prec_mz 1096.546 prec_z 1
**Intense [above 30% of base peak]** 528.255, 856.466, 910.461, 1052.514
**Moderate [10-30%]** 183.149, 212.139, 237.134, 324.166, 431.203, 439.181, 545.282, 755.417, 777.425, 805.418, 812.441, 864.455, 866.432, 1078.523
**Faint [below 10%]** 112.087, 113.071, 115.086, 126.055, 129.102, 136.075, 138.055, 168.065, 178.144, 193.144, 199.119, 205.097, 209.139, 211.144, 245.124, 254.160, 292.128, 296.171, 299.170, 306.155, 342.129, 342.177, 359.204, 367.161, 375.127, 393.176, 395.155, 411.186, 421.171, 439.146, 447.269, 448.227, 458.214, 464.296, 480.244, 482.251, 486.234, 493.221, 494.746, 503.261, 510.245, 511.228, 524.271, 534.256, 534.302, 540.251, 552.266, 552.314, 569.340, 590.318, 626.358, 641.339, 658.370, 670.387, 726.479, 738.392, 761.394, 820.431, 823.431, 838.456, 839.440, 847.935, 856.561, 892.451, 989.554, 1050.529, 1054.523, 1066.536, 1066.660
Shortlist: {"[-17.0265]-QETPLPRSW": "99%"}
PTMs: cyclisation to pyroglutamate on the N-terminus
Explained intensity: 43%
Cleavages seen: 7 of 8
Marked peaks: {"y1": 205.097, "y2": 292.128, "y3": 448.227, "y4": 545.282, "y5": 658.370, "y6": 755.417, "y7": 856.466, "b3": 342.129, "b4": 439.181, "b5": 552.266, "b7": 805.418, "b8": 892.451, "y4-NH3": 528.255, "y5-NH3": 641.339, "y6-NH3": 738.392, "y7-H2O": 838.456, "y7-NH3": 839.440, "b4-H2O": 421.171, "b5-H2O": 534.256, "a4": 411.186, "a5": 524.271, "a7": 777.425, "a8": 864.455, "precursor-H2O": 1078.523, "int(PLPR)": 464.296, "immonium R-NH3": 112.087}

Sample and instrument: The material is from Homo sapiens. Sample details: strain: C8166; material: T cell line cells; treatment: uninfected; extract: HLA class I-bound peptides (W6/32 immunoprecipitation). Digestion: none; peptides measured without protease treatment. Mass spectrometer used: Orbitrap Fusion Lumos.